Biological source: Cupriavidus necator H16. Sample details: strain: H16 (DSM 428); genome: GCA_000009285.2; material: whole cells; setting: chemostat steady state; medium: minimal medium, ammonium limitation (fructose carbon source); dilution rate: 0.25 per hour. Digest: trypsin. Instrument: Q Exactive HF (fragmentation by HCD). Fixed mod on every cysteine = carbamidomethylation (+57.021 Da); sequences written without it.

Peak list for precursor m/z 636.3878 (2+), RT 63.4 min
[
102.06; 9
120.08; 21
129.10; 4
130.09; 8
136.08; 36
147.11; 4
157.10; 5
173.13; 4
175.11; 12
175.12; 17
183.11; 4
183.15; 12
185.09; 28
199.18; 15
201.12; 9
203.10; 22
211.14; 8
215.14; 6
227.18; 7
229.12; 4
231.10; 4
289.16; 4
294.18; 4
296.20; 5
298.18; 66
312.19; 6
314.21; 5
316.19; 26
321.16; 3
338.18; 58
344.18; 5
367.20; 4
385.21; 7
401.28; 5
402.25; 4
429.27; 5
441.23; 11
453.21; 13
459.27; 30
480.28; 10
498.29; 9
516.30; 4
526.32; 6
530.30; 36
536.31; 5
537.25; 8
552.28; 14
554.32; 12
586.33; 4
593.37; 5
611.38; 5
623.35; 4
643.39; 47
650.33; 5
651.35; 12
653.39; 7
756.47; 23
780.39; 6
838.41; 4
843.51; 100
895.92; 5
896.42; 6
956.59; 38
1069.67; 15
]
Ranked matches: {"TTLISILAGLNR": "99%"}
PTMs: none
Calculated mass: 1270.7609 Da
Share of listed intensity explained: 62%
Bonds covered: 10 of 11
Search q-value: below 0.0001
From protein: ABC transporter ATP-binding protein (H16_A3421, Q0K682)
Residues: 43-54
Order not shown by the fragments: none
Assignments:
mz,ion
175.12,y(1)
289.16,y(2)
402.25,y(3)
459.27,y(4)
530.30,y(5)
643.39,y(6)
756.47,y(7)
843.51,y(8)
956.59,y(9)
1069.67,y(10)
203.10,b(2)
316.19,b(3)
429.27,b(4)
516.30,b(5)
185.09,b(2)-H2O
298.18,b(3)-H2O
498.29,b(5)-H2O
611.38,b(6)-H2O
175.11,a(2)
401.28,a(4)
173.13,int. IS-CO
183.11,int. IS-H2O
199.18,int. LI-CO
201.12,int. IS
215.14,int. TL
227.18,int. LI
296.20,int. LIS-H2O
314.21,int. LIS